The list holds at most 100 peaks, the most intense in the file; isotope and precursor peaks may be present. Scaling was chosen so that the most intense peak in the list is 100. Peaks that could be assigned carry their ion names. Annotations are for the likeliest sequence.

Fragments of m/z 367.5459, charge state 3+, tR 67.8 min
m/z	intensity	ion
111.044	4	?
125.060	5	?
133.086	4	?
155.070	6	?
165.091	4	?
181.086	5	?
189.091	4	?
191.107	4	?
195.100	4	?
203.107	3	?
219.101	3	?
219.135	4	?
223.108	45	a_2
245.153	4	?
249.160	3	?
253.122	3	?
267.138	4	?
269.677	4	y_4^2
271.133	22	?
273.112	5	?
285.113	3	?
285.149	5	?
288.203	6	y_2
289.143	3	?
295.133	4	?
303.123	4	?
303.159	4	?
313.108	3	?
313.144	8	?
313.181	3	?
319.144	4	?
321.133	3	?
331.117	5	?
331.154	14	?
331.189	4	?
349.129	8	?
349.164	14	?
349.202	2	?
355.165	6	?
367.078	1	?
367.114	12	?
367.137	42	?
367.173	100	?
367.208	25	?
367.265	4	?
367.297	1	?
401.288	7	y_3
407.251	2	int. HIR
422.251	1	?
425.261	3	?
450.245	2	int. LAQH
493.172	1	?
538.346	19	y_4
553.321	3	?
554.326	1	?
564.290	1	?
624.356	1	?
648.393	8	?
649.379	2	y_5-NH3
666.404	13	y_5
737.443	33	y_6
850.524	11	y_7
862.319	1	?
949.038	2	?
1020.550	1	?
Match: SYLAQHIRI
Est. probability: 50%
Competing matches: SYLAQHLRI [50%]
Precursor neutral mass: 1099.616 Da

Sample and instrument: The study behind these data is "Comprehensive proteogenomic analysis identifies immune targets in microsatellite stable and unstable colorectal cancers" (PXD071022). Sampled organism(s): Homo sapiens. Conditions of this sample: material: primary tumor tissue (sigmoid colon); clinical group: colon adenocarcinoma; extract: HLA class I peptides (W6/32 immunoprecipitation). The workflow contained no protease digestion step. Spectra were acquired on Orbitrap Ascend.